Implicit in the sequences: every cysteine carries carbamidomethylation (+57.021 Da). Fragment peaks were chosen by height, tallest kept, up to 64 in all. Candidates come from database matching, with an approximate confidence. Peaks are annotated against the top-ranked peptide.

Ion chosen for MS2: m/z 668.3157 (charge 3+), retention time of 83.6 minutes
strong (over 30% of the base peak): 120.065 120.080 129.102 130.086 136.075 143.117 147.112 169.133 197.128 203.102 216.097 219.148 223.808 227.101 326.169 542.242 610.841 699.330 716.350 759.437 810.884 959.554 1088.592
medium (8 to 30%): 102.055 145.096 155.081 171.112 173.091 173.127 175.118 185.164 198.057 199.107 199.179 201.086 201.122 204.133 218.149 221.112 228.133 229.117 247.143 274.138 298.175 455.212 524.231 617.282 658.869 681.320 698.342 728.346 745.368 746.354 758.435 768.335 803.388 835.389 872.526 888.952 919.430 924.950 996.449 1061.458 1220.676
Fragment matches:
102.055	y1-H2O
120.065	y1
203.102	y2-H2O
216.097	b2
221.112	y2
274.138	y3-H2O
617.282	b6
698.342	b7-H2O
699.330	b7-NH3
716.350	b7
728.346	y7-H2O
746.354	y7
Sequences that fit:
1) NTSSLNVPVETDPEVEATT (probable, 90%)
Modifications: none
Calculated monoisotopic mass: 2001.9379 Da
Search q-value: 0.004
Residues the ladder does not order: N1-T2, S3-N6, P8-D12, P13-A17

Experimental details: Conditions of this sample: organism: Arabidopsis thaliana; strain: Col-0; material: purified chloroplasts from rosette leaves; time: about 9 weeks after sowing; medium: potting mix, short day (10 h light); extract: PreOmics iST lysis, S-trap tryptic digest. The digest was prepared with trypsin. Spectra were acquired by HCD fragmentation; the instrument was Q Exactive HF.